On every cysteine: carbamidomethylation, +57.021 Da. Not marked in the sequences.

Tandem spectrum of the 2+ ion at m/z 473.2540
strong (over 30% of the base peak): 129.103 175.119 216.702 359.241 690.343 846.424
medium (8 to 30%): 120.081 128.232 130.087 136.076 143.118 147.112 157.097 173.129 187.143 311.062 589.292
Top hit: VGVTDDIAR
Match confidence: 0.99
Monoisotopic mass: 944.4927 Da; Mass error: +0.8 ppm; Backbone bonds with an ion: 6 of 8; Source protein: Succinate--CoA ligase [ADP-forming] subunit beta, mitochondrial (TCA9, A0A229W2K6); Residues: 193-201; Observed mass: 944.493 Da
Peak assignments: 129.103 -> a2; 157.097 -> b2; 175.119 -> y1; 359.241 -> y3; 589.292 -> y5; 690.343 -> y6; 846.424 -> y8

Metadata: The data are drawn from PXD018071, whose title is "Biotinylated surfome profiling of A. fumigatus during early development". The sample comes from Aspergillus fumigatus CEA10. The sample: strain: CEA10; extract: SDS buffer extract. Proteins were cut into peptides with trypsin. The peptides were measured on Q Exactive HF.